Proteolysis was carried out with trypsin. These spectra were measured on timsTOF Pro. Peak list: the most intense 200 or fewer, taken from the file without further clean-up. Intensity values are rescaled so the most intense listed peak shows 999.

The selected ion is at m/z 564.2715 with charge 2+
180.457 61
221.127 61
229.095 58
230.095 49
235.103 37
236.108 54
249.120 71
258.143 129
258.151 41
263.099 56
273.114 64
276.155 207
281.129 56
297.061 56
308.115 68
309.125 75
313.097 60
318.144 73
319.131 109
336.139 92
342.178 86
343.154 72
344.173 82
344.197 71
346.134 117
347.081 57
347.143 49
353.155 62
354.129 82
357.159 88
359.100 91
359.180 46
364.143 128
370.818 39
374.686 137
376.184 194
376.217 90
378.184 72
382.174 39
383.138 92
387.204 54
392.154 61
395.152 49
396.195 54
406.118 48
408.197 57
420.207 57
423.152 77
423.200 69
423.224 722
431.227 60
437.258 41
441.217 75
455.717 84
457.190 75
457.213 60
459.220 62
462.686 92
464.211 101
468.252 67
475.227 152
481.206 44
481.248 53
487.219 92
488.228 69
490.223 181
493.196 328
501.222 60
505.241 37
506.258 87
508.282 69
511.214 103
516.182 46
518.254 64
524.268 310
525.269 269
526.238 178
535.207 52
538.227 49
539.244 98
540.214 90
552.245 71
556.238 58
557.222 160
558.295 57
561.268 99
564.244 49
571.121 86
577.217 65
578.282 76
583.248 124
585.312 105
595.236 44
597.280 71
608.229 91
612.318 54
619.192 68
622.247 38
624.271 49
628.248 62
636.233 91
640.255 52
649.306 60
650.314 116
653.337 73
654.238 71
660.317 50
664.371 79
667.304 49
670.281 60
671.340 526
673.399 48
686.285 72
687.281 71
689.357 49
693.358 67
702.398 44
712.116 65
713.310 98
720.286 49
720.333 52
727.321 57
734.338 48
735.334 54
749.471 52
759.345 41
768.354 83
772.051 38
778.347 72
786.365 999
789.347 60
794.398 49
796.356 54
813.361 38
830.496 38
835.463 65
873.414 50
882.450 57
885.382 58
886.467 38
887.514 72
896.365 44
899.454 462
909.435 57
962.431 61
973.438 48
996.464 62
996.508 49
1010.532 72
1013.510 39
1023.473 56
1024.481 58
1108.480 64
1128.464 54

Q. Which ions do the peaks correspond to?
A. 229.095 b2; 258.143 y2-H2O; 276.155 y2; 342.178 b3; 376.184 IDF internal; 378.184 FTF-H2O internal; 396.195 FTF internal; 423.224 y3; 441.217 y7-H2O 2+; 457.213 b4; 506.258 y4-H2O; 524.268 y4; 653.337 y5-H2O; 671.340 y5; 768.354 y6-H2O; 786.365 y6; 899.454 y7; 996.464 y8-NH3; 1013.510 y8

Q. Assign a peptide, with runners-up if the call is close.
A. NNIDFTFEK [0.99]

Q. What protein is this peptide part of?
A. Transcobalamin II (LOC115200189, A0A673ZT53, Salmo trutta), residues 362 to 370 (not unique: other genes encoding it, 1).

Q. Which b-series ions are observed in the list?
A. b2, b3 and b4.

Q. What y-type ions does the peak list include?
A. y2, y3, y4, y5, y6, y7 and y8.

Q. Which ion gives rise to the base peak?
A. m/z 786.365 = y6; the last 6 residues (DFTFEK), charge 1+.